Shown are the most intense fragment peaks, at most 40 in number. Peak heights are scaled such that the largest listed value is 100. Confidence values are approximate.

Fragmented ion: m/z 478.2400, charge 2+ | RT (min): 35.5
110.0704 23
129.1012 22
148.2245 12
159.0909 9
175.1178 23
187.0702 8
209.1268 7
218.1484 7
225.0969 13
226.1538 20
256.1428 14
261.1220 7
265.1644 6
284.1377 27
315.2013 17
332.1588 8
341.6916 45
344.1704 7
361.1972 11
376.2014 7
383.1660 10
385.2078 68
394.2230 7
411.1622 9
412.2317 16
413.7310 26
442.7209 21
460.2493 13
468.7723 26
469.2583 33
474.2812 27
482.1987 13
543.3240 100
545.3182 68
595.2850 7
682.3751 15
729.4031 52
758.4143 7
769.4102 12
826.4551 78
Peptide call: ADSHAIWR 0.99
Mods: none; Elemental formula: C42H62N14O12; Monoisotopic mass: 954.4672 Da; Bond coverage: 7 of 7; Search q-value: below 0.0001; Specificity: one end was not made by the enzyme; Residues the ladder does not order: none
Interpreted peaks: {"110.0704": "Imm-H", "159.0909": "Imm-W", "175.1178": "y1", "187.0702": "b2", "225.0969": "int. SH", "341.6916": "y5^2", "344.1704": "y2-17", "361.1972": "y2", "376.2014": "y6-18^2", "383.1660": "a4", "385.2078": "y6^2", "411.1622": "b4", "442.7209": "y7^2", "474.2812": "y3", "482.1987": "b5", "545.3182": "y4", "595.2850": "b6", "682.3751": "y5", "769.4102": "y6"}

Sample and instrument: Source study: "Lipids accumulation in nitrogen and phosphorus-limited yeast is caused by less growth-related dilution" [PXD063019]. The study's record names Yarrowia lipolytica and Rhodotorula toruloides. Sample conditions: strain: IFO0880; material: cells; method: label-free data-dependent acquisition, Orbitrap Fusion Lumos. Peptides were generated by digestion with trypsin. Acquired with HCD fragmentation.